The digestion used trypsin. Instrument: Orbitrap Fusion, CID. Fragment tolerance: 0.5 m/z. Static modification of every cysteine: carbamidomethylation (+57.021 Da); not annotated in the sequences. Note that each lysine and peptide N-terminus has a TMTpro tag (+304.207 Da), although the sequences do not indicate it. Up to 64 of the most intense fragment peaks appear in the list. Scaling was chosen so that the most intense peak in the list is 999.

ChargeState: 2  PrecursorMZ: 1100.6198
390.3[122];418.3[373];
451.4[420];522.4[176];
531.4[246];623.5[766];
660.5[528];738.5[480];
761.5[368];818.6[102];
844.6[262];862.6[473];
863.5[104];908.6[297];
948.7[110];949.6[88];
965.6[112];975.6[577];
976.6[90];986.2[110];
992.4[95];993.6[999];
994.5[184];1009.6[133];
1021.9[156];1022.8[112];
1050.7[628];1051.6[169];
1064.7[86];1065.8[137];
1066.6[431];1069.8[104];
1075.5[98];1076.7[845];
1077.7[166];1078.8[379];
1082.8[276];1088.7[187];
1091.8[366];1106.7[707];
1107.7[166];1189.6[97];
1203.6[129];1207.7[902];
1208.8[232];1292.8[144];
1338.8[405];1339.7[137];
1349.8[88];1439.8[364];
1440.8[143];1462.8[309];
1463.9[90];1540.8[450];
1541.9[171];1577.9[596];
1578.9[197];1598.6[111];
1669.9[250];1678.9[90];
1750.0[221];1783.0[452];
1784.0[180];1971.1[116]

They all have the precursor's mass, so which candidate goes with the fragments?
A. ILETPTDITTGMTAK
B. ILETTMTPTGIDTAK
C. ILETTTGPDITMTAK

B, which is ILETTMTPTGIDTAK.

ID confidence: 99%
Peak assignments: 451.4 [y1] | 522.4 [y2] | 623.5 [y3] | 738.5 [y4] | 908.6 [y6] | 1009.6 [y7] | 1106.7 [y8] | 1207.7 [y9] | 1338.8 [y10] | 1439.8 [y11] | 1540.8 [y12] | 1669.9 [y13] | 1783.0 [y14] | 418.3 [b1] | 531.4 [b2] | 660.5 [b3] | 761.5 [b4] | 862.6 [b5] | 993.6 [b6] | 1292.8 [b9] | 1349.8 [b10] | 1462.8 [b11] | 1577.9 [b12] | 1678.9 [b13] | 1750.0 [b14] | 1088.7 [y8-18] | 1189.6 [y9-18] | 844.6 [b5-18] | 975.6 [b6-18] | 1076.7 [b7-18] | 390.3 [a1] | 965.6 [a6] | 1091.8 [precursor-18^2+] | 863.5 [b5 M+1] | 976.6 [b6-18 M+1] | 994.5 [b6 M+1] | 1077.7 [b7-18 M+1] | 1107.7 [y8 M+1] | 1208.8 [y9 M+1] | 1339.7 [y10 M+1] | 1440.8 [y11 M+1] | 1463.9 [b11 M+1] | 1541.9 [y12 M+1] | 1578.9 [b12 M+1] | 1784.0 [y14 M+1]